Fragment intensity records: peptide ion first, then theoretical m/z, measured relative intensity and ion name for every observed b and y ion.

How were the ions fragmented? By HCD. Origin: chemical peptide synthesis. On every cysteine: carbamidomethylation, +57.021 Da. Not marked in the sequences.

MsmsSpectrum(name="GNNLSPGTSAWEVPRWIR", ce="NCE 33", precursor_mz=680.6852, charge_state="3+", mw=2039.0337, mass_to_charge=[172.072, 175.119, 286.115, 288.203, 399.199, 413.756, 474.282, 486.231, 571.317, 606.835, 650.352, 700.875, 727.436, 729.386, 777.912, 821.428, 826.505, 877.970, 934.992, 955.547, 1141.626], rel=[10, 12, 12, 1, 3, 2, 2, 3, 2, 1, 4, 4, 2, 10, 100, 61, 2, 9, 3, 1, 1], ion=["b2", "y1", "b3", "y2", "b4", "y6²⁺", "y3", "b5", "y8²⁺", "y9²⁺", "y10²⁺", "y11²⁺", "y5", "y12²⁺", "y13²⁺", "y14²⁺", "y6", "y15²⁺", "y16²⁺", "y7", "y8"])

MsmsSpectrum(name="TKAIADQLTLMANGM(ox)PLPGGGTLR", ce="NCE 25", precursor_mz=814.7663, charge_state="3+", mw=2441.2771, mass_to_charge=[175.119, 230.150, 288.203, 301.187, 329.188, 385.730, 414.271, 434.256, 471.766, 485.308, 507.774, 528.308, 560.315, 593.829, 628.824, 657.368, 686.369, 694.345, 714.879, 728.394, 770.452, 788.397, 801.411, 841.478, 867.505, 942.525, 979.495, 1014.540, 1055.609, 1071.556, 1071.562, 1185.604, 1186.650, 1256.642, 1257.687, 1371.730, 1575.787], rel=[4, 4, 2, 4, 23, 2, 4, 14, 3, 3, 6, 2, 4, 2, 2, 100, 3, 2, 19, 4, 4, 13, 2, 6, 99, 6, 3, 5, 9, 7, 7, 6, 12, 3, 9, 4, 5], ion=["y1", "b2", "y2", "b3", "y7²⁺", "y8²⁺", "b4", "y9²⁺", "b9²⁺", "b5", "y10²⁺", "b10²⁺", "y6", "b11²⁺", "y13²⁺", "y7", "b13²⁺", "y14²⁺", "b14²⁺", "b7", "y8", "b15²⁺", "y16²⁺", "b8", "y9", "b9", "y19²⁺", "y10", "b10", "y21²⁺", "y11", "y12", "b11", "y13", "b12", "b13", "b15"])

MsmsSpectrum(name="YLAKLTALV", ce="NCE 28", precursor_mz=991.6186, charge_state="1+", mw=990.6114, mass_to_charge=[277.155, 348.192, 476.287, 589.371, 690.419, 715.471, 761.456, 828.555, 874.540], rel=[19, 20, 28, 66, 43, 14, 76, 3, 100], ion=["b2", "b3", "b4", "b5", "b6", "y7", "b7", "y8", "b8"])

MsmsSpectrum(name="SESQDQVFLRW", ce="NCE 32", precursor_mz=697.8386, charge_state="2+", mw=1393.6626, mass_to_charge=[205.097, 217.082, 304.114, 361.198, 432.173, 474.282, 546.285, 547.199, 589.801, 595.794, 621.351, 675.258, 720.419, 774.326, 848.478, 921.395, 963.505, 1034.479, 1091.563, 1178.595, 1190.580], rel=[5, 60, 10, 51, 3, 35, 1, 6, 1, 1, 100, 3, 47, 3, 44, 1, 72, 1, 17, 46, 3], ion=["y1", "b2", "b3", "y2", "b4", "y3", "y8²⁺", "b5", "y9²⁺", "b10²⁺", "y4", "b6", "y5", "b7", "y6", "b8", "y7", "b9", "y8", "y9", "b10"])

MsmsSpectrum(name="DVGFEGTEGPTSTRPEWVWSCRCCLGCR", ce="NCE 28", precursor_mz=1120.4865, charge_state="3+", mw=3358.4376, mass_to_charge=[175.119, 215.103, 272.124, 392.171, 419.193, 548.235, 571.228, 614.744, 707.783, 757.318, 825.316, 850.357, 892.368, 963.405, 981.418, 1090.469, 1135.495, 1177.501, 1263.056, 1378.101, 1414.560, 1434.650, 1544.668, 1593.170, 1660.745], rel=[46, 40, 75, 10, 9, 14, 13, 12, 20, 16, 20, 89, 8, 71, 18, 100, 8, 8, 23, 10, 10, 22, 11, 16, 16], ion=["y1", "b2", "b3", "y3", "b4", "b5", "y8²⁺", "y9²⁺", "y10²⁺", "y11²⁺", "y6", "y12²⁺", "b9", "y14²⁺", "y7", "b11", "y17²⁺", "b12", "y20²⁺", "y22²⁺", "y10", "b14", "y25²⁺", "b27²⁺", "b16"])

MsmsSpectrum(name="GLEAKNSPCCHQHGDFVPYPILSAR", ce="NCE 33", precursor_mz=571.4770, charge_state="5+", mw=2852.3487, mass_to_charge=[171.113, 175.119, 223.640, 246.156, 300.155, 328.708, 333.188, 371.193, 446.272, 559.242, 559.356, 564.572, 613.330, 613.595, 627.771, 646.618, 656.409, 678.969, 700.362, 733.323, 760.330, 788.841, 819.472, 846.354, 916.525, 919.888, 969.423, 1099.481], rel=[6, 10, 2, 3, 3, 26, 26, 2, 100, 1, 33, 32, 2, 44, 1, 24, 48, 4, 3, 1, 3, 1, 2, 14, 3, 33, 53, 2], ion=["b2", "y1", "y4²⁺", "y2", "b3", "y6²⁺", "y3", "b4", "y4", "b10²⁺", "y5", "b15³⁺", "b6", "b16³⁺", "b11²⁺", "b17³⁺", "y6", "b18³⁺", "b7", "b19³⁺", "b13²⁺", "b14²⁺", "y7", "b15²⁺", "y8", "b16²⁺", "b17²⁺", "b19²⁺"])